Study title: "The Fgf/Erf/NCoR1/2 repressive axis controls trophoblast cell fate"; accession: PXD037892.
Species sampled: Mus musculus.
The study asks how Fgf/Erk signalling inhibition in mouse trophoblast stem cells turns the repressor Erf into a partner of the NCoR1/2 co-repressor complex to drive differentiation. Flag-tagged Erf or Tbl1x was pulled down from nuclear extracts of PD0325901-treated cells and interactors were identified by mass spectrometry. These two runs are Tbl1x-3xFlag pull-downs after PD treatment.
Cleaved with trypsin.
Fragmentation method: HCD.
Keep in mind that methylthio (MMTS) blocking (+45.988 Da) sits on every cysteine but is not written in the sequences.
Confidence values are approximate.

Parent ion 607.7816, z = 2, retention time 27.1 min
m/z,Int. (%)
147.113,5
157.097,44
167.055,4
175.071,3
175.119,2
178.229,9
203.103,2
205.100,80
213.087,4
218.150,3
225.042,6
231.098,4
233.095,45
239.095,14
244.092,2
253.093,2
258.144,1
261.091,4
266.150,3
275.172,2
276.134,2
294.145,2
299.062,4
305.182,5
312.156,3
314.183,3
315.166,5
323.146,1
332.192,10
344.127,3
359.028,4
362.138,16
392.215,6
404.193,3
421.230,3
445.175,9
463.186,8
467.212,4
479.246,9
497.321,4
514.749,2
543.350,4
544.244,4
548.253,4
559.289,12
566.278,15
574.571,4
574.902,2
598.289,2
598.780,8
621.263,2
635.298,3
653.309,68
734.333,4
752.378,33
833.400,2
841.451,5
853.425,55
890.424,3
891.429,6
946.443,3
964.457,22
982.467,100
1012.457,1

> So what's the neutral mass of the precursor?
First m/z − 1.00728, then × 2: 1213.549 Da.

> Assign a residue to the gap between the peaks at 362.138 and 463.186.
The two peaks differ by 101.048; this matches threonine (T), residue mass 101.048.

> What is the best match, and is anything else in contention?
TMETVSSSSSAK
Reliability: almost certain

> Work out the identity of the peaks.
147.113 is y1+, 218.150 is y2+, 305.182 is y3+, 392.215 is y4+, 479.246 is y5+, 566.278 is y6+, 653.309 is y7+, 752.378 is y8+, 853.425 is y9+, 982.467 is y10+, 233.095 is b2+, 362.138 is b3+, 463.186 is b4+, 635.298 is y7-H2O+, 964.457 is y10-H2O+, 548.253 is y11-H2O++, 344.127 is b3-H2O+, 445.175 is b4-H2O+, 544.244 is b5-H2O+, 205.100 is a2+, 598.780 is p-H2O++, 175.071 is int SS, 203.103 is int ET-CO, 213.087 is int ET-H2O, 231.098 is int ET, 261.091 is int ME

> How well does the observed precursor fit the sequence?
Calculation gives m/z 607.7821, hence an error of -0.8 ppm.

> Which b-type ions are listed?
b2, b3 and b4.

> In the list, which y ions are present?
y1, y2, y3, y4, y5, y6, y7, y8, y9 and y10.